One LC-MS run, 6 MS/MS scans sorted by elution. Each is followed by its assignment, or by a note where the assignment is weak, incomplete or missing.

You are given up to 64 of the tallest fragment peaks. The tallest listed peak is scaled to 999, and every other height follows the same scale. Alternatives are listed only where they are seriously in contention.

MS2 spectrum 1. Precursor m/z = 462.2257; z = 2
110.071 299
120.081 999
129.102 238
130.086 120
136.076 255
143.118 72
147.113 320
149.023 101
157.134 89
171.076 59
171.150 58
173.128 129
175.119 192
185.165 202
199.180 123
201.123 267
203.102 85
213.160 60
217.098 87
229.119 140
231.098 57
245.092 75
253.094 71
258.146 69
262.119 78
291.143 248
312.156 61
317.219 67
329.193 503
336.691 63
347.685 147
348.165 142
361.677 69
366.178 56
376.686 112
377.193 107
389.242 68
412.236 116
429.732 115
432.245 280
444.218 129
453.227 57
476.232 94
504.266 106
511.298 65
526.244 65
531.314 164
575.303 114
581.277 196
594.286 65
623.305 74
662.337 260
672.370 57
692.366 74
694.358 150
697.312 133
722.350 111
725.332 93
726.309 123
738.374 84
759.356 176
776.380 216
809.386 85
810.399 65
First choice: FNSADIEK
Estimated confidence: high, 99%
Fragment matches: 120.081 imm. F | 129.102 y(1)-18 | 130.086 y(1)-17 | 147.113 y(1) | 245.092 b(2)-17 | 258.146 y(2)-18 | 262.119 b(2) | 389.242 y(3) | 453.227 precursor-18^2 | 504.266 y(4) | 575.303 y(5) | 662.337 y(6) | 759.356 y(7)-17 | 776.380 y(7)
Further peaks fit a co-eluting peptide: DIIHDPGR (2+), giving 175.119 y(1) | 229.119 b(2) | 329.193 y(3) | 444.218 y(4) | 581.277 y(5) | 594.286 b(5)

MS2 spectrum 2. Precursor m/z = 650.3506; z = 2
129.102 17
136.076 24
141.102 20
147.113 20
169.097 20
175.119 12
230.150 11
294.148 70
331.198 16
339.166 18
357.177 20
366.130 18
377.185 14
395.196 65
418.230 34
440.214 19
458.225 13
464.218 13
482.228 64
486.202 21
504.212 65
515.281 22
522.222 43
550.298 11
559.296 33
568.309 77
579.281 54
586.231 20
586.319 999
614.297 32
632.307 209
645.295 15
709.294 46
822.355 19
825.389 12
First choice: LRPQDIVSEDK
Estimated confidence: low, 60%
Alternatives: something unlisted (low, 40%)
Fragment matches: 129.102 y(1)-18 | 147.113 y(1) | 458.225 y(8)-18^2

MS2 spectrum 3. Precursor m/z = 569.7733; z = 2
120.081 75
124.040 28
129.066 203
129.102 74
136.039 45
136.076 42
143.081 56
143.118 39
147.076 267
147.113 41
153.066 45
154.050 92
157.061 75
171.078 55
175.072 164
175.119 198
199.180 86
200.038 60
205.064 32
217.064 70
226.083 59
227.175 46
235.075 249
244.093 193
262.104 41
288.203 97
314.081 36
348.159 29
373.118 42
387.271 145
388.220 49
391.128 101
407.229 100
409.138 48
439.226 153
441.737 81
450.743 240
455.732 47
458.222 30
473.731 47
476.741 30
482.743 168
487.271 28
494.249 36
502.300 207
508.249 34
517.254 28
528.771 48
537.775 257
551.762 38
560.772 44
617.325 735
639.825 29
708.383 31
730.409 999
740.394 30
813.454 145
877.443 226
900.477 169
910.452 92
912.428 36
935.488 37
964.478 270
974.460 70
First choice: SSSM[Oxidation]LDDVIR
Estimated confidence: high, 99%
Fragment matches: 147.076 a(2) | 157.061 b(2)-18 | 175.072 b(2) | 175.119 y(1) | 217.064 int(SM[Oxidation]-18) | 235.075 int(SM[Oxidation]) | 244.093 b(3)-18 | 262.104 b(3) | 288.203 y(2) | 348.159 int(SM[Oxidation]L) | 387.271 y(3) | 391.128 b(4)-18 | 407.229 y(7)-64^2 | 409.138 b(4) | 439.226 y(7)^2 | 450.743 y(8)-64^2 | 458.222 b(5)-64 | 482.743 y(8)^2 | 502.300 y(4) | 517.254 y(9)-18^2 | 537.775 precursor-64^2 | 560.772 precursor-18^2 | 617.325 y(5) | 730.409 y(6) | 877.443 y(7) | 900.477 y(8)-64 | 964.478 y(8)

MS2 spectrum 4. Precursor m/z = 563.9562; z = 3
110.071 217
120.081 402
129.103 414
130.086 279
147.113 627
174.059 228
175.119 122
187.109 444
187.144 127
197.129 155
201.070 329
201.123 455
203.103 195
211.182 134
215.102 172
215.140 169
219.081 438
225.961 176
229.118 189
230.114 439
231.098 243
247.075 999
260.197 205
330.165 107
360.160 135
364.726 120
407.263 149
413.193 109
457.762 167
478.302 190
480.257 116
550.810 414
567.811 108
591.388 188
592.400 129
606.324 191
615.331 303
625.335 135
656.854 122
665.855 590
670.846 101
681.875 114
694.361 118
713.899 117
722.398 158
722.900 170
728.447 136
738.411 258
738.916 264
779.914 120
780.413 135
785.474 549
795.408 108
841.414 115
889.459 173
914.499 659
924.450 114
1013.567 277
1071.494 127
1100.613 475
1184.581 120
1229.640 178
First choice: MDLTESVEGHLAFLK
Estimated confidence: high, 99%
Fragment matches: 110.071 imm. H | 120.081 imm. F | 129.103 y(1)-18 | 130.086 y(1)-17 | 147.113 y(1) | 187.109 int(SV) | 187.144 int(LT-28) | 197.129 int(LT-18) | 201.123 int(DL-28) | 203.103 int(TE-28) | 215.140 int(LT) | 219.081 a(2) | 229.118 int(DL) | 231.098 int(TE) | 247.075 b(2) | 260.197 y(2) | 330.165 int(DLT) | 360.160 b(3) | 364.726 y(6)^2 | 407.263 y(3) | 457.762 y(8)^2 | 478.302 y(4) | 550.810 y(10)^2 | 591.388 y(5) | 606.324 y(11)-18^2 | 615.331 y(11)^2 | 656.854 y(12)-18^2 | 665.855 y(12)^2 | 722.398 y(13)^2 | 722.900 y(13)^2+i | 728.447 y(6) | 779.914 y(14)^2 | 780.413 y(14)^2+i | 785.474 y(7) | 914.499 y(8) | 1013.567 y(9) | 1100.613 y(10) | 1229.640 y(11)

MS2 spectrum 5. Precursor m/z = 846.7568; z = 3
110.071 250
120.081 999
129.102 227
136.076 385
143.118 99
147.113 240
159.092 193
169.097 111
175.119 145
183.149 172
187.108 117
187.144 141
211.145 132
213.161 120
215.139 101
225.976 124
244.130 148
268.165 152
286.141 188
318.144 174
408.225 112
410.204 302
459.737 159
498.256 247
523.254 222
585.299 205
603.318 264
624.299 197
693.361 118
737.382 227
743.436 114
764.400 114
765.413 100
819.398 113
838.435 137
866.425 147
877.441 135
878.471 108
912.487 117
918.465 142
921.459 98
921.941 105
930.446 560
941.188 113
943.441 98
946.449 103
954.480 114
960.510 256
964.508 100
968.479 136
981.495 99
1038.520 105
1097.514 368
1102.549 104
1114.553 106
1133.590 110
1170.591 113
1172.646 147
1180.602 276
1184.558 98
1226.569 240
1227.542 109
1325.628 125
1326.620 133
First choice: STFPAVPITADIVEGSSELTDNFK
Estimated confidence: fairly high, 90%
Fragment matches: 120.081 imm. F | 129.102 y(1)-18 | 147.113 y(1) | 268.165 int(PAV) | 286.141 int(VEG) | 318.144 b(3)-18 | 408.225 y(3) | 498.256 int(PITAD) | 523.254 y(4) | 585.299 b(6)-18 | 603.318 b(6) | 624.299 y(5) | 737.382 y(6) | 866.425 y(7) | 968.479 y(18)^2 | 1097.514 y(10) | 1226.569 y(11) | 1325.628 y(12)

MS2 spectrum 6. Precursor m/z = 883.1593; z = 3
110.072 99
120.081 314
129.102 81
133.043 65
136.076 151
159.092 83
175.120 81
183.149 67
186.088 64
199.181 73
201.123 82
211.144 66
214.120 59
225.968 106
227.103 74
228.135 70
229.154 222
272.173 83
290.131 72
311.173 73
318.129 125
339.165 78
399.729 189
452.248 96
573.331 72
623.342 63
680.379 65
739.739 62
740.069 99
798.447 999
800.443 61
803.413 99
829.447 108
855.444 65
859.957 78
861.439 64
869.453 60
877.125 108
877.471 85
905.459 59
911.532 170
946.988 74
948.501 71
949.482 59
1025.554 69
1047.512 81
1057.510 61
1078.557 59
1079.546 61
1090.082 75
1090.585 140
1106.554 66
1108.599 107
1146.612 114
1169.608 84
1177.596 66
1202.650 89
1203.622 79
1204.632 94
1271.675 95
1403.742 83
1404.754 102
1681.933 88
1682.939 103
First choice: QGGLLVNFHPSILSC[Carbamidomethyl]LLPQLTSPR
Estimated confidence: fairly high, 90%
Fragment matches: 110.072 imm. H | 120.081 imm. F | 133.043 imm. C(cam) | 175.120 y(1) | 183.149 int(LP-28) | 186.088 b(2) | 201.123 int(SI) | 211.144 int(LP) | 214.120 int(VN) | 228.135 int(GGL) | 272.173 y(2) | 339.165 b(4)-17 | 399.729 y(7)^2 | 452.248 b(5)-17 | 573.331 y(5) | 623.342 b(12)-18^2 | 680.379 b(13)-17^2 | 798.447 y(7) | 803.413 b(15)-18^2 | 829.447 b(8) | 859.957 b(16)-18^2 | 877.471 precursor-17^3 | 911.532 y(8) | 948.501 b(9)-18 | 949.482 b(9)-17 | 1090.082 y(19)^2 | 1090.585 y(19)^2+i | 1146.612 y(20)^2 | 1271.675 y(11) | 1681.933 y(15) | 1682.939 y(15)+i

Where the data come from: The sample was prepared from Scophthalmus maximus. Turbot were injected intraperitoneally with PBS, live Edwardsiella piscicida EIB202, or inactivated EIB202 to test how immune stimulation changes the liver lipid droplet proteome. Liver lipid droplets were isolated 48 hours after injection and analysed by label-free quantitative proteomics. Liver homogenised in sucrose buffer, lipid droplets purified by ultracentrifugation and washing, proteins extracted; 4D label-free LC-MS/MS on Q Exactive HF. Experimental condition: material: liver lipid droplets; time: 48 hours post-injection; treatment: PBS injection (control). Proteolysis: trypsin. Setup: Q Exactive HF, HCD.